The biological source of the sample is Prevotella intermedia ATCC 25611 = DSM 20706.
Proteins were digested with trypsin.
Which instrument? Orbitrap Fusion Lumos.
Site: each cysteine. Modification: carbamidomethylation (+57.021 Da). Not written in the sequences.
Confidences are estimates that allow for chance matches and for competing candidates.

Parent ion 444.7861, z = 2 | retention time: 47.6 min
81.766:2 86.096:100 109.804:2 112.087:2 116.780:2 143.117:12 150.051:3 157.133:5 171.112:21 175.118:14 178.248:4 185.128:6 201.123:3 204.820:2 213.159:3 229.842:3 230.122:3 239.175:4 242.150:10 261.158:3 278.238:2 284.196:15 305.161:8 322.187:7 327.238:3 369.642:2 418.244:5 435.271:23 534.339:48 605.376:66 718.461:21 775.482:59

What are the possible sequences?
LGLAVLFR (very strong, 99%)

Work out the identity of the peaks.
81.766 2 unassigned
86.096 100 imm L/I
109.804 2 unassigned
112.087 2 imm R-NH3
116.780 2 unassigned
143.117 12 a2
150.051 3 unassigned
157.133 5 LA-CO internal
171.112 21 b2
175.118 14 y1
178.248 4 unassigned
185.128 6 LA internal
201.123 3 unassigned
204.820 2 unassigned
213.159 3 VL internal
229.842 3 unassigned
230.122 3 unassigned
239.175 4 unassigned
242.150 10 GLA internal
261.158 3 LF internal
278.238 2 unassigned
284.196 15 b3
305.161 8 y2-NH3
322.187 7 y2
327.238 3 unassigned
369.642 2 unassigned
418.244 5 y3-NH3
435.271 23 y3
534.339 48 y4
605.376 66 y5
718.461 21 y6
775.482 59 y7